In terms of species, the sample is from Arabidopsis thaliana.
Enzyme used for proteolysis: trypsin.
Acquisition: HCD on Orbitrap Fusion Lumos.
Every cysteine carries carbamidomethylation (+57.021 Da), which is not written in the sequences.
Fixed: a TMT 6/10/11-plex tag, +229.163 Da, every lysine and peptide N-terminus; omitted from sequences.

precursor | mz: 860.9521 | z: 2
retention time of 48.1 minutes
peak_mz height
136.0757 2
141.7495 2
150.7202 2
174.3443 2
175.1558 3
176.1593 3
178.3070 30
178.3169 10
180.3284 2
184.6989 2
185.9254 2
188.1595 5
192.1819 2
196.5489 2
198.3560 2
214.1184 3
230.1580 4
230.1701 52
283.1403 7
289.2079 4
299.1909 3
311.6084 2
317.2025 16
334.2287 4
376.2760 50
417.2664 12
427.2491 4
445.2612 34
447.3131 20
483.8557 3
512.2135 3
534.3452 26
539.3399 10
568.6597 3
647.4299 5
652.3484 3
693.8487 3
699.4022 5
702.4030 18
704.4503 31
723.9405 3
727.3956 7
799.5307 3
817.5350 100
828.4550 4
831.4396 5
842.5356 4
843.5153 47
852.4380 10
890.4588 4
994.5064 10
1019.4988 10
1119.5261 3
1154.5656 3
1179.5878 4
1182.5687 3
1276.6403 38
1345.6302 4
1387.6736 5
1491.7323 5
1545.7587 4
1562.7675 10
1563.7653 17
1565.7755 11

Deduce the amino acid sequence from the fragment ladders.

The precursor is at m/z 860.9521, its charge is 2+, and its neutral mass is 1719.890 Da.

y ladder (C-terminus first), start = water + proton (19.018):
y1 376.2760: +357.2582 = K(+229.16)
y2 539.3399: +163.0639 = Y
y3 702.4030: +163.0631 = Y
y4 831.4396: +129.0366 = E
y5 994.5064: +163.0668 = Y
y7 1179.5878: +185.0814 = tentatively A + N, or G + Q, order unknown
y8 1276.6403: +97.0525 = P
Subtract the last y ion from the whole peptide (MH+): 444.26 = tentatively N + T, or Q + S, after taking off the terminal +229.16, order unknown

Reading from the N-terminal end, the b series starts at a proton (1.007):
b1 317.2025: +316.1952 = S with the terminal +229.16
b2 445.2612: +128.0587 = Q
b 727.3956: +282.1344 = a stretch of undetermined residues
b 890.4588: +163.0632 = Y
b 1019.4988: +129.0400 = E
b 1182.5687: +163.0699 = Y
b 1345.6302: +163.0615 = Y
Delta mass, final b ion to full peptide (MH+ minus water): 357.26 = K(+229.16)

Together the steps give SQP[185.0814 Da]YEYYK, with each open stretch written as its mass.

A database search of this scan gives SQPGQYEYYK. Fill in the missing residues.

GQ weighs 185.080, for the gap of 185.0814.
Total: 1719.887 Da calculated, 1719.890 Da from the precursor.

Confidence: 99%
Fragment assignments:
136.0757 → immonium Y
230.1701 → tag ion
283.1403 → int QPG
289.2079 → a1
317.2025 → b1
376.2760 → y1
417.2664 → a2
427.2491 → b2-H2O
445.2612 → b2
539.3399 → y2
693.8487 → y9-H2O 2+
699.4022 → a5
702.4030 → y3
727.3956 → b5
831.4396 → y4
852.4380 → precursor-NH3 2+
890.4588 → b6
994.5064 → y5
1019.4988 → b7
1154.5656 → a8
1179.5878 → y7
1182.5687 → b8
1276.6403 → y8
1345.6302 → b9
1387.6736 → y9-NH3